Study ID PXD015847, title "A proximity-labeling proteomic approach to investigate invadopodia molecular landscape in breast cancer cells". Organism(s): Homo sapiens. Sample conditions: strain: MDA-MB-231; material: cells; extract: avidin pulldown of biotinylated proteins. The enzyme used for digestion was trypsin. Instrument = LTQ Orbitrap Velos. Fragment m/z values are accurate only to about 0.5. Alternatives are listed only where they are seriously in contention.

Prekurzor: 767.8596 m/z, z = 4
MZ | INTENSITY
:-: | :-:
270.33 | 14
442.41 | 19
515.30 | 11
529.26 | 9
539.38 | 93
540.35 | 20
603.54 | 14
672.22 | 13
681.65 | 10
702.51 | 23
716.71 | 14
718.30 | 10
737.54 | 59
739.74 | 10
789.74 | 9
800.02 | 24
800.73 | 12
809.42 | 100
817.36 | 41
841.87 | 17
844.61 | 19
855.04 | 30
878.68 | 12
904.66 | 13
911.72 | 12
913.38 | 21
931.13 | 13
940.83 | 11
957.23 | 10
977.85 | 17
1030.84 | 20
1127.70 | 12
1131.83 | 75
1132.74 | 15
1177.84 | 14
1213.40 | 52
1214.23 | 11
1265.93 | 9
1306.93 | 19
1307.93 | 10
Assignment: SGDAAIVDM[+57.0215]VPGKPM[+15.9949]C[+57.0215]VESFSDYPPLGR
Conf.: very low
Alternatives: SGDAAIVDM[+15.9949]VPGK[+57.0215]PMC[+57.0215]VESFSDYPPLGR, very low; SGDAAIVDMVPGKPM[+15.9949]C[+57.0215]VE[+57.0215]SFSDYPPLGR, very low
The fragments leave the site open.
Measured neutral mass: 3067.409 Da
Peak assignments under the best match: 270.33 y5 2+ | 442.41 y4 | 515.30 b6 | 539.38 y5 | 540.35 y5 M+1 | 702.51 y6 | 718.30 y19 3+ | 817.36 y7 | 904.66 y8 | 957.23 b18-H2O 2+ | 1265.93 b23 2+